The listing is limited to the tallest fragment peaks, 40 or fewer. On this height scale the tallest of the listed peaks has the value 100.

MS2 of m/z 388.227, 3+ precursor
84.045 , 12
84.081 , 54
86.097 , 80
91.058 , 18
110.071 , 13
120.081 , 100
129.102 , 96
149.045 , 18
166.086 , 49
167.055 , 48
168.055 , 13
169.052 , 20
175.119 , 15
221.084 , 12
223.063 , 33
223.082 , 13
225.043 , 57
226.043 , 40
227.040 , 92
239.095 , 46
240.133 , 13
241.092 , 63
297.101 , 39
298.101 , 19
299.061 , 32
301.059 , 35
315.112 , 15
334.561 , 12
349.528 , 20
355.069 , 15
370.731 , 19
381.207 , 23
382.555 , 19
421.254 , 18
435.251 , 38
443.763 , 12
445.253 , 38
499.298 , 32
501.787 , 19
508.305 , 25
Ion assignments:
* 166.086 = y1 +F
* 370.731 = b6²⁺
* 435.251 = b7²⁺ +E
* 499.298 = b8²⁺ +K
* 382.555 = p-NH3³⁺
* 84.045 = imm. E-H2O
* 84.081 = imm. K-NH3
* 86.097 = imm. L/I
* 120.081 = imm. F
Putative peptide: RRSQVIEKF (confidence 0.90)
PTMs: none
Source protein: Myosin phosphatase Rho-interacting protein (MPRIP, Q6WCQ1)
Residues: 299-307
Species: Homo sapiens
Neutral mass: 1161.659 Da
Order taken from the database: R1-I6

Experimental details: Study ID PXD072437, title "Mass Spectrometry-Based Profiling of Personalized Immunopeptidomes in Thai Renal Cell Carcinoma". Species: Homo sapiens. Conditions of this sample: material: kidney tumour tissue; clinical group: renal cell carcinoma; extract: HLA class I immunopeptides (W6/32 immunoprecipitation); fraction: 1. These are peptides measured without any protease digest. Tandem mass spectra were obtained on Q Exactive HF.